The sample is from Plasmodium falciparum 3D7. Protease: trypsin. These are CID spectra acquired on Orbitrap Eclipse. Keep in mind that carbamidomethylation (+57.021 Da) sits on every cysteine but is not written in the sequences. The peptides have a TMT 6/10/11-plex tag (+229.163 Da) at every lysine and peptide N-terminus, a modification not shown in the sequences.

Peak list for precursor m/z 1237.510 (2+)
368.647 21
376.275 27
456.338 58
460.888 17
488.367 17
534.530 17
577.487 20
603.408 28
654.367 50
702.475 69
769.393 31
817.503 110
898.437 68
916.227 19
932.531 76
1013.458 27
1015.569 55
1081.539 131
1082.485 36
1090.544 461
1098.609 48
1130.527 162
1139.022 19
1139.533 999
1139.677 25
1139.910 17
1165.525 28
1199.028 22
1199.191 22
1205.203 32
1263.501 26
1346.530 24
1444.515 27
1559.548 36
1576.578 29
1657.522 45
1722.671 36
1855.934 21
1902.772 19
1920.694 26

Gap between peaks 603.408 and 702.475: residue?
The observed gap, 99.067, agrees with the residue mass of valine (V), 99.068.

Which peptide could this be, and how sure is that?
IIFVDDT[+79.9663]T[+79.9663]S[+79.9663]DEDYDK
Confidence in the match: high, 99%

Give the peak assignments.
y1 at 376.275, b2 at 456.338, b3 at 603.408, y3 at 654.367, b4 at 702.475, y4 at 769.393, b5 at 817.503, y5 at 898.437, b6 at 932.531, y6 at 1013.458, b7-H3PO4 at 1015.569, y7-H3PO4 at 1082.485, y8-H3PO4 at 1263.501, y9-H3PO4 at 1444.515, y10-H3PO4 at 1559.548, b10 at 1576.578, y10 at 1657.522, b12-H3PO4 at 1722.671, y13-H3PO4 at 1920.694

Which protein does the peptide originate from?
CTP synthase (PF3D7_1410200, Q8ILZ3), residues 401 to 415.

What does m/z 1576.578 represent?
The ion at m/z 1576.578 is b10, corresponding to the first 10 residues (IIFVDDTTSD), charge 1+.